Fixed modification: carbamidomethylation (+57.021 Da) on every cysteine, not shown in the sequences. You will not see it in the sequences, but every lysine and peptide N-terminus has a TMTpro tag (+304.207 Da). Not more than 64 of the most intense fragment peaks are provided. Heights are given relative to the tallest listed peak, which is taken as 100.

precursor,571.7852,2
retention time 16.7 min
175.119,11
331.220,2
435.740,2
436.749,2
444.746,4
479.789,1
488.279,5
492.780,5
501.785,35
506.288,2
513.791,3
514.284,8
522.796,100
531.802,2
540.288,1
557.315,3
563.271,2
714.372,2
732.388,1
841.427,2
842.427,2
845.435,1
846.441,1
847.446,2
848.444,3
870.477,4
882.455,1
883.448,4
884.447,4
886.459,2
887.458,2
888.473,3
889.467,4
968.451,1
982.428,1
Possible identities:
- GGS[+79.9663]PERR (95%)
Modified residues: phosphorylation on S3; Calculated mass: 1141.5566 Da; Error: -0.6 ppm; Cleavages seen: 3 of 6; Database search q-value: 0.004
Peaks accounted for:
y1: 175.119
y2: 331.220
y4: 557.315
b6: 968.451
y4-NH3: 540.288
b3-H3PO4: 488.279
b5-H3PO4: 714.372
b6-H3PO4: 870.477
b6-H3PO4++: 435.740
p-H3PO4++: 522.796
p-NH3++: 563.271

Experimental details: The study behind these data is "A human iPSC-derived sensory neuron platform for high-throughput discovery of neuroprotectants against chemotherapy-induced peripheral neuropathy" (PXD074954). The sample was prepared from Homo sapiens. Sample details: run type: fraction series; extract: Fe-NTA phosphopeptide enrichment; fraction: 7. Enzymatic digestion was performed using trypsin. Which instrument and fragmentation? Orbitrap Ascend and HCD.